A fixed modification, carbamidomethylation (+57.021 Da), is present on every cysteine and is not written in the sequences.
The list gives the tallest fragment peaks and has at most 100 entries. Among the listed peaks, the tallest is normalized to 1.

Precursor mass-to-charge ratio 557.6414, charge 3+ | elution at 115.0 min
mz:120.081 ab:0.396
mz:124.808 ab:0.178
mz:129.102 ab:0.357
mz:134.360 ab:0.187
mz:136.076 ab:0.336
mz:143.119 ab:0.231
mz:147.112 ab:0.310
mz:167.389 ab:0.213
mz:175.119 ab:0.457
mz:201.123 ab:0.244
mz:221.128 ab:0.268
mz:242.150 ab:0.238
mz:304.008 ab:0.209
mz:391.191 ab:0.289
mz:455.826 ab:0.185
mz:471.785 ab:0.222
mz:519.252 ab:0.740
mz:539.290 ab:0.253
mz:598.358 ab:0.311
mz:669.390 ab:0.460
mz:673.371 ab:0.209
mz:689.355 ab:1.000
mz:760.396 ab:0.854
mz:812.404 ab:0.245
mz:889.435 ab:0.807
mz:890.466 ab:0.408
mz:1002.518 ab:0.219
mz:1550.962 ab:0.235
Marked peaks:
175.119,y1 +R
391.191,y3 +SE
519.252,y4 +Q
689.355,y6 +GI
760.396,y7 +A
889.435,y8 +E
1002.518,y9 +I
201.123,b2 +IS
669.390,b7
242.150,QL internal
Best match: ISGLGQLIEAGIQSER
Conf.: 99%
PTMs: none | Formula: C71H123N21O25 | Calculated monoisotopic mass: 1669.8999 Da | Observed mass: 1669.902 Da | Order not fixed by the main ion series: I1-S2, G3-L7, G11-I12, S14-E15

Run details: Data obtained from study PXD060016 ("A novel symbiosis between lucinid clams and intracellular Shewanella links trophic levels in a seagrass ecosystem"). Metaproteomic study of gill tissue from the lucinid clam Loripes orbiculatus collected in intertidal seagrass meadows at two sites, characterising the sulfur-oxidizing symbiont and a novel intracellular Shewanella symbiont. Twenty specimens (10 per site) were analysed. The sample: organism: Loripes orbiculatus with symbionts (Candidatus Thiodiazotropha taylori, Shewanella sp.); material: gill tissue; setting: intertidal seagrass sediment. The protease used was trypsin. MS/MS on Q Exactive HF, fragmentation by HCD.